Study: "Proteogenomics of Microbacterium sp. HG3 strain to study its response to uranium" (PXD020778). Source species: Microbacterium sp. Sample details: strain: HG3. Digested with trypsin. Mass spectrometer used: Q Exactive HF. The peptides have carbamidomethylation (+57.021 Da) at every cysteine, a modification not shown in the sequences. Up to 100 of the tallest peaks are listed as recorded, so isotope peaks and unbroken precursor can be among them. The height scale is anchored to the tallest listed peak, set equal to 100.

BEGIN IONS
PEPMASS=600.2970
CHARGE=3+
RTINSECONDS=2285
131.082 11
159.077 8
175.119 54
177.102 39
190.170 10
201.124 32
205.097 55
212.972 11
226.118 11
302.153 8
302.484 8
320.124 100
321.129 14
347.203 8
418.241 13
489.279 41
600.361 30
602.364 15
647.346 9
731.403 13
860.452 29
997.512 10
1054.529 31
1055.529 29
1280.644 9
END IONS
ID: FGDLSPQGHEEIAAATR
Posterior probability: 99%
Modifications: none; Elemental formula: C77H119N23O27; Theoretical neutral mass: 1797.8646 Da; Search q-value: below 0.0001; Measured neutral mass: 1797.869 Da; Residues whose order the peaks leave open: F1-G2, L4-Q7, A15-T16
What each peak is: 175.119 [y1 +R], 347.203 [y3 +AT], 418.241 [y4 +A], 489.279 [y5 +A], 602.364 [y6 +I], 731.403 [y7 +E], 860.452 [y8 +E], 997.512 [y9 +H], 1054.529 [y10 +G], 205.097 [b2 +FG], 320.124 [b3 +D], 177.102 [a2], 201.124 [int LS], 226.118 [int PQ], 321.129 [b3 13C], 1055.529 [y10 13C]